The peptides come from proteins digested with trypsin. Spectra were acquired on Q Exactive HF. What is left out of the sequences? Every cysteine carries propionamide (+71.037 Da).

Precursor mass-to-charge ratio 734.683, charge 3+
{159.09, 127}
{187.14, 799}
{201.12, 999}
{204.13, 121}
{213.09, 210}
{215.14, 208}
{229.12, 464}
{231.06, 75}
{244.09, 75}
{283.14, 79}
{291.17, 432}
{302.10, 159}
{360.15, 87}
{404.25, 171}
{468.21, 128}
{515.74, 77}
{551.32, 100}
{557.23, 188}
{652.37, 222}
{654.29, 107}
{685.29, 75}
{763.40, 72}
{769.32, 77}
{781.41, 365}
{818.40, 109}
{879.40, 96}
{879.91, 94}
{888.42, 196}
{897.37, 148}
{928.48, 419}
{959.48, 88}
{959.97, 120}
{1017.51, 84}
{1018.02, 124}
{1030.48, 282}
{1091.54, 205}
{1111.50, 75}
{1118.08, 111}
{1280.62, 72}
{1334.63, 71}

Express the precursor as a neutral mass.
The m/z less the proton mass (1.00728), all multiplied by 3, is 2201.027 Da.

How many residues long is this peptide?
19 residues in total.

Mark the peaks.
204.13 (y2), 291.17 (y3), 404.25 (y4), 551.32 (y5), 652.37 (y6), 781.41 (y7), 928.48 (y8), 1091.54 (y9), 1334.63 (y11), 888.42 (y15 2+), 215.14 (b2), 1111.50 (b10), 763.40 (y7-H2O), 879.91 (y15-NH3 2+), 187.14 (a2), 201.12 (int. IS), 213.09 (int. PD), 244.09 (int. DQ), 468.21 (int. PDPGT), 557.23 (int. PGTWD), 685.29 (int. PGTWDQ), 159.09 (immonium W)

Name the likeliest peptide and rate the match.
TLPDPGTWDQYFETFISGK (0.99)

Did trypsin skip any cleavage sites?
No site was missed.

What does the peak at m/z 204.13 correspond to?
At m/z 204.13: y2, corresponding to the last 2 residues (GK), charge 1+.